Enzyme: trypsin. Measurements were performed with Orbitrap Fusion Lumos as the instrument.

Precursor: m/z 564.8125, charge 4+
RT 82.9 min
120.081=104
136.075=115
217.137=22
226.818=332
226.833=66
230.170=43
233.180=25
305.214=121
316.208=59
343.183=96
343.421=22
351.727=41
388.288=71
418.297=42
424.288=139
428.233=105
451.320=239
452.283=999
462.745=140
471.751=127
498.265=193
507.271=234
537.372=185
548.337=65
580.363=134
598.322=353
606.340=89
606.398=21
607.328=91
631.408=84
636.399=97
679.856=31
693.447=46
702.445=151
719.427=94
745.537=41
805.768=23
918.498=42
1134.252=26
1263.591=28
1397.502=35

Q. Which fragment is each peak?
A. 451.320 is y1 +K[+304.2071], 636.399 is y3 +AN, 343.183 is b3 2+ +[+304.2071]-HEN, 428.233 is b5 2+ +LG, 471.751 is b6 2+ +S, 507.271 is b7 2+ +A, 607.328 is b9 2+ +LS, 548.337 is y2-NH3, 462.745 is b6-H2O 2+, 498.265 is b7-H2O 2+, 598.322 is b9-H2O 2+, 679.856 is b10-H2O 2+, 136.075 is Imm-Y, 305.214 is intact tag

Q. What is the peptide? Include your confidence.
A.
* [+304.2071]-HENLGSALSYMLANK[+304.2071], firm

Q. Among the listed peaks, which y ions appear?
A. y1 and y3.

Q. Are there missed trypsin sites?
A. Zero missed sites.

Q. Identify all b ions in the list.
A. b3, b5, b6, b7 and b9.